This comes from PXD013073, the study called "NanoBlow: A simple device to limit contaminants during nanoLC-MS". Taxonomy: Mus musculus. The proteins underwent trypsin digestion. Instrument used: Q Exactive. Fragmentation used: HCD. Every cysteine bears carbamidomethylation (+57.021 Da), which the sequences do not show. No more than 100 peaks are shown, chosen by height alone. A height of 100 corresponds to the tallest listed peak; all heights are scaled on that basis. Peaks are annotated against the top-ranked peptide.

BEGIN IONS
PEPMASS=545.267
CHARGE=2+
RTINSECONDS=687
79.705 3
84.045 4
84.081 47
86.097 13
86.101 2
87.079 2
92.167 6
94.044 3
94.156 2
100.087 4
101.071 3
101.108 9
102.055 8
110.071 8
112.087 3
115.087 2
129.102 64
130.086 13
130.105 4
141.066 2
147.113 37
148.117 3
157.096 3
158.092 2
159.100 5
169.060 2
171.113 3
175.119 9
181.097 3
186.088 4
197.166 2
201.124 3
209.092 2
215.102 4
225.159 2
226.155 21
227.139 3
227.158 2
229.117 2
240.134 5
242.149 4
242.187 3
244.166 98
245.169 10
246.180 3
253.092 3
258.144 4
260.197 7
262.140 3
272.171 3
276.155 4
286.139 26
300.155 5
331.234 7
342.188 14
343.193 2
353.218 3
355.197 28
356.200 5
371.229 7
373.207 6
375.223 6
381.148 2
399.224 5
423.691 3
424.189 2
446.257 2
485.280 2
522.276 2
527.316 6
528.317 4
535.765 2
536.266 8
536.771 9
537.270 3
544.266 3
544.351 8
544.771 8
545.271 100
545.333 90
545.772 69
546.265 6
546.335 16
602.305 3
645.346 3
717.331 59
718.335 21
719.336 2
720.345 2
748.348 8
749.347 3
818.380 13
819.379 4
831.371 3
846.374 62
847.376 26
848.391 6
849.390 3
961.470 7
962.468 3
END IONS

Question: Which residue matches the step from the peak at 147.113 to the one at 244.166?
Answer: That is a gap of 97.053, so it matches proline (P) (residue mass 97.053).

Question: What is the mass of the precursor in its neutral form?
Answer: 1088.519 Da; that is (m/z − 1.00728) times 2.

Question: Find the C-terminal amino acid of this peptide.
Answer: K = lysine.

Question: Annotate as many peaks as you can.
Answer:
immonium E-H2O 84.045
immonium K-NH3 84.081
immonium K 101.108
immonium E 102.055
immonium R-NH3 112.087
y1-H2O 129.102
y1-NH3 130.086
y1-H2O+i 130.105
y1 147.113
y1+i 148.117
a2 158.092
b2-NH3 169.060
b2 186.088
y2-H2O 226.155
y2-NH3 227.139
y2-H2O+i 227.158
y2 244.166
y2+i 245.169
b3 342.188
b3+i 343.193
y3-H2O 355.197
y3-H2O+i 356.200
y3 373.207
b7²⁺ 423.691
b7²⁺+i 424.189
precursor-H2O²⁺ 536.266
precursor-H2O²⁺+i 536.771
precursor-H2O²⁺+2i 537.270
precursor²⁺ 545.271
precursor²⁺+i 545.772
b5 602.305
b6 717.331
b6+i 718.335
b6+2i 719.336
y6 748.348
y6+i 749.347
a7 818.380
a7+i 819.379
b7 846.374
b7+i 847.376

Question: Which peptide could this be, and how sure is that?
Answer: ANRPYDEPK [fairly confident]

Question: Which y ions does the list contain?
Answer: y1, y2, y3 and y6.

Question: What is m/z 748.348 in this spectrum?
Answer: That peak, m/z 748.348, is y6: the last 6 residues (PYDEPK), charge 1+.

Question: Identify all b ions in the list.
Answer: b2, b3, b5, b6 and b7.

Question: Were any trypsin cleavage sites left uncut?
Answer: No site was missed.